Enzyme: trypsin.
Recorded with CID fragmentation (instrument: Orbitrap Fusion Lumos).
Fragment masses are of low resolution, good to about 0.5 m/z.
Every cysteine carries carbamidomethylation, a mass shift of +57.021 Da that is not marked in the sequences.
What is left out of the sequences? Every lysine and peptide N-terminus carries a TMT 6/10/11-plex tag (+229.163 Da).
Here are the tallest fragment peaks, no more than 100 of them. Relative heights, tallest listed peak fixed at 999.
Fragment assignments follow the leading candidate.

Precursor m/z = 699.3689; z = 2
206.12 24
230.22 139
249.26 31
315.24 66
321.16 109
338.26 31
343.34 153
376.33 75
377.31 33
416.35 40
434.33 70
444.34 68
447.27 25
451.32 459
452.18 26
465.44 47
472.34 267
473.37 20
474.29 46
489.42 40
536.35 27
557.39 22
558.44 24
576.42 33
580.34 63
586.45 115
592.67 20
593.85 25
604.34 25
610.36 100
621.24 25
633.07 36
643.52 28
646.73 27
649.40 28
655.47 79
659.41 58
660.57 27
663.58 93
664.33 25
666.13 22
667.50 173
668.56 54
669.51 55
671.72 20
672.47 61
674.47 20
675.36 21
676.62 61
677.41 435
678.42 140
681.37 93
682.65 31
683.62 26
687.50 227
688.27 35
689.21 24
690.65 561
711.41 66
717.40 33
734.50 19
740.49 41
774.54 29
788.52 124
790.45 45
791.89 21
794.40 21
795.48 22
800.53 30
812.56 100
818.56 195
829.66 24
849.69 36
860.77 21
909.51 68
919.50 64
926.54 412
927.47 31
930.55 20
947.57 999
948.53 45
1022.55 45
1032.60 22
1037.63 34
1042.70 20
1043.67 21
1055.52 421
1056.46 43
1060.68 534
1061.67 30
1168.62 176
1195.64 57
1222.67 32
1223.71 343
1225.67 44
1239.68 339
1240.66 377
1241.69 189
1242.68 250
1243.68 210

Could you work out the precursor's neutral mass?
Take the m/z, subtract 1.00728, multiply what remains by 2, and you get 1396.723 Da.

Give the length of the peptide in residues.
The peptide has 9 residues.

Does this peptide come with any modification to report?
Negative.

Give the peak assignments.
y2-NH3 (321.16), y2 (338.26), b1 (343.34), y3-NH3 (434.33), a2 (444.34), y3 (451.32), y3 isotope (452.18), b2 (472.34), b2 isotope (473.37), a3 (558.44), y4 (580.34), b3 (586.45), b4-H2O (669.51), b4 (687.50), precursor-H2O++ (690.65), y5 (711.41), y6-H2O (794.40), y6-NH3 (795.48), b5-H2O (800.53), y6 (812.56), b5 (818.56), y7-NH3 (909.51), y7 (926.54), y7 isotope (927.47), b6-NH3 (930.55), b6 (947.57), b6 isotope (948.53), a7 (1032.60), y8-H2O (1037.63), b7-H2O (1042.70), b7-NH3 (1043.67), y8 (1055.52), y8 isotope (1056.46), b7 (1060.68), b7 isotope (1061.67), b8 (1223.71)

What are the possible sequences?
LENTMELYR, probability 99%

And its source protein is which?
Inositol hexakisphosphate and diphosphoinositol-pentakisphosphate kinase 2 (PPIP5K2, O43314), residues 742 to 750.

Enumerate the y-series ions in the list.
y2, y3, y4, y5, y6, y7 and y8.

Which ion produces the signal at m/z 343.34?
What appears at m/z 343.34 is b1, namely the first residue (L), charge 1+.